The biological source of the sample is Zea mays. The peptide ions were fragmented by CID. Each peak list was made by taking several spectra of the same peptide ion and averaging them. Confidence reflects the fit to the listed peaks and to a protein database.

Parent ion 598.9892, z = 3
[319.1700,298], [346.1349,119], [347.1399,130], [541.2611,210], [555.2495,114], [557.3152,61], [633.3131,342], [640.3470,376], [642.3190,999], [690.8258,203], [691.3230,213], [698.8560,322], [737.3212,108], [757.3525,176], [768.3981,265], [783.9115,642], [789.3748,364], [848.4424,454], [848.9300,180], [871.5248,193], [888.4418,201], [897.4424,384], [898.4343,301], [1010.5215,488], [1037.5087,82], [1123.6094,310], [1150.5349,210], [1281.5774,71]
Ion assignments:
319.1700: y3
640.3470: y6
768.3981: y7
897.4424: y8
1010.5215: y9
1123.6094: y10
642.3190: y11++
698.8560: y12++
783.9115: y14++
848.4424: y15++
633.3131: y11-H2O++
848.9300: y15++ isotope
898.4343: y8 isotope
Call: VEGLLC(cam)LLEQAIHSGR (secure, 99%)
Formula: C77H131N23O24S | Cleavages seen: 10 of 15 | Order taken from the database: G3-L4, A11-H13, S14-R16